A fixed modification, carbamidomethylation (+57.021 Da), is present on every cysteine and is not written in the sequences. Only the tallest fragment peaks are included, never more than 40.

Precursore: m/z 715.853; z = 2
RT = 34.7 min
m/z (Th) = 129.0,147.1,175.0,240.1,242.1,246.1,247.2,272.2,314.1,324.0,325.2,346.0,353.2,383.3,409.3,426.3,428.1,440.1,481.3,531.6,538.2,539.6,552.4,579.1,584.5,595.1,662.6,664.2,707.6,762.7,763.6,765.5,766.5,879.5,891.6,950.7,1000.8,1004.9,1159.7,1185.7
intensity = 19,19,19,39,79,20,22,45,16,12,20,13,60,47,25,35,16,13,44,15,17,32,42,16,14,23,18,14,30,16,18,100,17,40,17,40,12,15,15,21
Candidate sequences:
1. (-17.03)-QQIQANPQMHPR (prob. 99%)
PTMs: cyclisation to pyroglutamate on the N-terminus
Formula: C60H95N21O18S
Calculated mass: 1429.6885 Da
Bonds covered: 10 of 11
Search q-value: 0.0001
Protein: Coenzyme PQQ synthesis protein B (pqqB, A9W3R2)
Species: Methylorubrum extorquens
Measured neutral mass: 1429.691 Da
Annotated peaks:
175.0 → y1
272.2 → y2
409.3 → y3
765.5 → y6
383.3 → y6++
879.5 → y7
950.7 → y8
240.1 → b2
353.2 → b3
481.3 → b4
552.4 → b5
763.6 → b7
891.6 → b8
1159.7 → b10
325.2 → a3
766.5 → y6 isotope

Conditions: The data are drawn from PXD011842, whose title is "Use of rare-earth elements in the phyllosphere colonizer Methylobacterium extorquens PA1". The analysed material came from Methylorubrum extorquens PA1. The sample: strain: PA1; material: bacterial cells. Digestion of the proteins employed trypsin. Instrument and fragmentation method: Orbitrap Fusion, HCD. MS2 resolution: low (0.5 m/z tolerance).